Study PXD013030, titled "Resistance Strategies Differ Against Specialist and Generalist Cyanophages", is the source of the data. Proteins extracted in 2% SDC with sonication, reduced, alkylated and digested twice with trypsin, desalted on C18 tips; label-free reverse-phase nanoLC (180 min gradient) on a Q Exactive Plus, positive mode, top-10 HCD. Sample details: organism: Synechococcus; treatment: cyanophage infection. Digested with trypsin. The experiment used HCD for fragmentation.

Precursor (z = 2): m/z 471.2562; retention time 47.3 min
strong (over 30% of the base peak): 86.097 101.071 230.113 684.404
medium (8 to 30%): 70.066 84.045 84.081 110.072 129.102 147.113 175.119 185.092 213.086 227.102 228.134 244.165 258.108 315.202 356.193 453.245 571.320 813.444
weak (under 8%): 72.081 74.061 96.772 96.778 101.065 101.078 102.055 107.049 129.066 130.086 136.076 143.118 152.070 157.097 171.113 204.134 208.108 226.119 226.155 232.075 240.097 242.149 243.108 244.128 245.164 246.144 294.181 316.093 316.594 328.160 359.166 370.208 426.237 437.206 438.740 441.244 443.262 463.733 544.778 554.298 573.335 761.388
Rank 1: (+57.02)-AEIQQAPK (prob. 80%)
Neutral mass: 940.498 Da
Peak assignments: imm(P) = 70.066 | imm(E-H2O) = 84.045 | imm(K-NH3) = 84.081 | imm(L/I) = 86.097 | a1 = 101.071 | imm(E) = 102.055 | b1 = 129.066 | y1-H2O = 129.102 | y1-NH3 = 130.086 | y1 = 147.113 | y2-H2O = 226.155 | a2 = 230.113 | b2-H2O = 240.097 | internal IQ = 242.149 | y2 = 244.165 | b2 = 258.108 | y3 = 315.202 | internal QQA = 328.160 | internal IQQ = 370.208 | y4-NH3 = 426.237 | internal IQQA = 441.244 | y4 = 443.262 | y5-NH3 = 554.298 | y5 = 571.320 | y6 = 684.404 | y7 = 813.444